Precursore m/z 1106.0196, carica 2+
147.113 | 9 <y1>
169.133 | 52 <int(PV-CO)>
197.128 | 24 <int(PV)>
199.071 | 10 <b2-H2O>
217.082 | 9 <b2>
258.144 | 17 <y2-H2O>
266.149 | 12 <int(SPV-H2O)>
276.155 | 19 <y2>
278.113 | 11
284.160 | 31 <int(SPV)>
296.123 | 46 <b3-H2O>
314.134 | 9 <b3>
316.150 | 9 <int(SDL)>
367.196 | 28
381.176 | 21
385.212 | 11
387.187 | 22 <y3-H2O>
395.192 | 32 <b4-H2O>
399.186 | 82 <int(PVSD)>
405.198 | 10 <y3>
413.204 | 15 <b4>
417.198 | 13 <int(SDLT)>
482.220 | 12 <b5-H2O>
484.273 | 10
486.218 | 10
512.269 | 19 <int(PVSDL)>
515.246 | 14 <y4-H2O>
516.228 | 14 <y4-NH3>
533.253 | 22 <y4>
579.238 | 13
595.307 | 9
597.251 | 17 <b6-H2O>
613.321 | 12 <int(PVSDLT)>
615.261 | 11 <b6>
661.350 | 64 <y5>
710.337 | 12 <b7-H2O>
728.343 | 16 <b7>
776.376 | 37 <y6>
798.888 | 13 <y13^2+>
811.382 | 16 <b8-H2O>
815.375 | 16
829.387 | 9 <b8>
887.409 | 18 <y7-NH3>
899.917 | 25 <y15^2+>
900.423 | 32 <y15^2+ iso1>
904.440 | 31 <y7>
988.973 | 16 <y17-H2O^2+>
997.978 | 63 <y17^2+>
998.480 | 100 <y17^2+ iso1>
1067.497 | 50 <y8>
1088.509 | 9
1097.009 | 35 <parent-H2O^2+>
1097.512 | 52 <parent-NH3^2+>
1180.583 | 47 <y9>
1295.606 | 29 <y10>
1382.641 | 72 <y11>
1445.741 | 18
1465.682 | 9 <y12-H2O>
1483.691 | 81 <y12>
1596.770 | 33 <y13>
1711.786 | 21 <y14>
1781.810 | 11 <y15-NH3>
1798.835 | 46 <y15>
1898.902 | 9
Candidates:
1. ESPVSDLTSDLYQDKQEEK: 0.99
Modified residues: none
Molecular formula: C93H147N23O39
Explained intensity: 90%
Organism: Rattus norvegicus
Neutral mass: 2210.025 Da
Order not shown by the fragments: E1-S2

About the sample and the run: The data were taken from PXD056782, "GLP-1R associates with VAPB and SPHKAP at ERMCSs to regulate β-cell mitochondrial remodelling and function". This sample is of Rattus norvegicus origin. Sample conditions: material: beta cell line (insulinoma cells); extract: anti-FLAG co-immunoprecipitate, on-bead tryptic digest. Proteins were digested with trypsin. Precursors were fragmented using HCD; instrument: Q Exactive.